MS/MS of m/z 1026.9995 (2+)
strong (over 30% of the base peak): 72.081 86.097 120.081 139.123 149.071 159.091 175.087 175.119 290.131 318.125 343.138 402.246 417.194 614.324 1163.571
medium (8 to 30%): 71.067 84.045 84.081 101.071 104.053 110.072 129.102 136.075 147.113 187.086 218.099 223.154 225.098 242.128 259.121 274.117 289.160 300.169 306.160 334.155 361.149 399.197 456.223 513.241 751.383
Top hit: WMVSSWLPSEVHPDINR - 99%
Chemical formula: C93H137N25O26S | Theoretical neutral mass: 2051.9887 Da | Share of listed intensity explained: 65% | Cleavages seen: 8 of 16 | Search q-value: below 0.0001 | Source protein: Retrotransposon-like protein 1 (RTL1, A6NKG5) | Taxon: Homo sapiens | Stretches of unproven order: W1-M2, S4-L7, P8-V11, P13-D14
Annotated peaks: {"175.119": "y1+", "289.160": "y2+", "402.246": "y3+", "614.324": "y5+", "751.383": "y6+", "1163.571": "y10+", "318.125": "b2+", "417.194": "b3+", "290.131": "a2+", "274.117": "internal-SW", "300.169": "internal-WL", "343.138": "internal-SSW-H2O", "361.149": "internal-SSW", "72.081": "imm(V)", "84.045": "imm(E-H2O)", "86.097": "imm(L/I)", "104.053": "imm(M)", "110.072": "imm(H)", "159.091": "imm(W)"}

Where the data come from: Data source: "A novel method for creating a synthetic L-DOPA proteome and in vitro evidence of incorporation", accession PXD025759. The sample under study is from Homo sapiens. The sample: strain: SH-SY5Y; material: cell lysate tryptic digest (pooled, untreated cells); treatment: none (unconverted control digest); dose: none. Proteins were digested with trypsin. Tandem mass spectra were obtained on Q Exactive.